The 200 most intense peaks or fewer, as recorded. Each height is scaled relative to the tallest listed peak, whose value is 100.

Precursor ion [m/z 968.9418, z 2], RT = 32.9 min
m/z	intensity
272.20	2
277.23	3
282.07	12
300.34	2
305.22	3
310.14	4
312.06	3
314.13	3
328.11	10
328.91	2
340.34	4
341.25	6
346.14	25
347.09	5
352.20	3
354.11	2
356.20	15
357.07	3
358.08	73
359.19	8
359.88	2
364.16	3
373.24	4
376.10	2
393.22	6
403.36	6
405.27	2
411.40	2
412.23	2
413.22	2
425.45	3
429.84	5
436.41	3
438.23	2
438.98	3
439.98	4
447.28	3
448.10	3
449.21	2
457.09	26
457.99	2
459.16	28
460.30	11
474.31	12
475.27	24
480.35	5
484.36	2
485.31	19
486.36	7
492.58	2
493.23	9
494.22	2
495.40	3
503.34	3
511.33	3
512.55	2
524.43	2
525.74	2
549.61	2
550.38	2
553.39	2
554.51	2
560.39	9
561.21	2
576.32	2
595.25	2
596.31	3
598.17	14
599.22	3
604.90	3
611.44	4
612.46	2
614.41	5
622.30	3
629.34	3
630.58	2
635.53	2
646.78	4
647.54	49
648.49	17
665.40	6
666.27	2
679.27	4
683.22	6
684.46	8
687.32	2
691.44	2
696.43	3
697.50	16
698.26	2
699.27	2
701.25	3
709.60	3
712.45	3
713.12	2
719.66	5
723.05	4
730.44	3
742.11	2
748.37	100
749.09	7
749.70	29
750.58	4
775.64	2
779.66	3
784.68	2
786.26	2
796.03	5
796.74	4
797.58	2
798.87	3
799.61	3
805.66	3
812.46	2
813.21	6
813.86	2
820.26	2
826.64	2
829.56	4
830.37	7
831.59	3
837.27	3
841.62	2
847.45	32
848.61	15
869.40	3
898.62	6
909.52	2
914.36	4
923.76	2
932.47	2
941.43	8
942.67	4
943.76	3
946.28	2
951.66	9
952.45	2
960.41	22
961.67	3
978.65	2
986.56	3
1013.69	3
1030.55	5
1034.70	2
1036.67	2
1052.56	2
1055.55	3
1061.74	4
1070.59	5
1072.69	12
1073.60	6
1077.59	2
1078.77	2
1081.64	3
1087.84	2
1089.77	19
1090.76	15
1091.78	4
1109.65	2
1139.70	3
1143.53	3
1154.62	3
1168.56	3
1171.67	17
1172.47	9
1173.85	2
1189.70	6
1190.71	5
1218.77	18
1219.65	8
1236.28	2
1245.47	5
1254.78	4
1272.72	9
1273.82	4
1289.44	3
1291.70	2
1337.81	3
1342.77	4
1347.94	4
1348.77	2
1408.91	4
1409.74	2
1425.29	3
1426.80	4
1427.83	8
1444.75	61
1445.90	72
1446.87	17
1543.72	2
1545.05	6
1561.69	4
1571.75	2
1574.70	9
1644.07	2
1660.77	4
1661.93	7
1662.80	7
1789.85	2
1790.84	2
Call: Q[Deamidated]M[Oxidation]SEPEEELVTSTTPNK
How sure: 99%
Explained intensity: 45% | Backbone bonds with an ion: 11 of 16 | From protein: Sperm equatorial segment protein 1 (Spesp1, Q9D5A0) | Species: Mus musculus | Observed mass: 1935.869 Da | Stretches of unproven order: Q1-M2, P5-E6, E8-L9, P15-K17
What each peak is: 358.08 y_3; 459.16 y_4; 560.39 y_5; 647.54 y_6; 748.37 y_7; 847.45 y_8; 1089.77 y_10; 1218.77 y_11; 1444.75 y_13; 1660.77 y_15; 277.23 b_2; 364.16 b_3; 493.23 b_4; 341.25 y_3-NH3; 629.34 y_6-H2O; 730.44 y_7-H2O; 829.56 y_8-H2O; 1426.80 y_13-H2O; 1427.83 y_13-NH3; 346.14 b_3-H2O; 475.27 b_4-H2O; 701.25 b_6-H2O; 1171.67 b_10-H2O; 1272.72 b_11-H2O; 1561.69 b_14-H2O; 1072.69 y_10-NH3 or b_9-H2O; 359.19 y_3 M+1; 460.30 y_4 M+1; 494.22 b_4 M+1; 561.21 y_5 M+1; 648.49 y_6 M+1; 848.61 y_8 M+1; 1090.76 y_10 M+1; 1219.65 y_11 M+1; 1273.82 b_11-H2O M+1

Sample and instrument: Material from Mus musculus was analysed. The study asks how loss of protamine 2 causes secondary sperm defects in mice. Epididymal sperm proteomes of Prm2-deficient, heterozygous and wild-type males were compared by label-free quantitative proteomics. Peptides were produced with trypsin as the protease. Acquisition details: instrument LTQ Orbitrap Elite, fragmentation CID. Fragment tolerance: 0.5 m/z.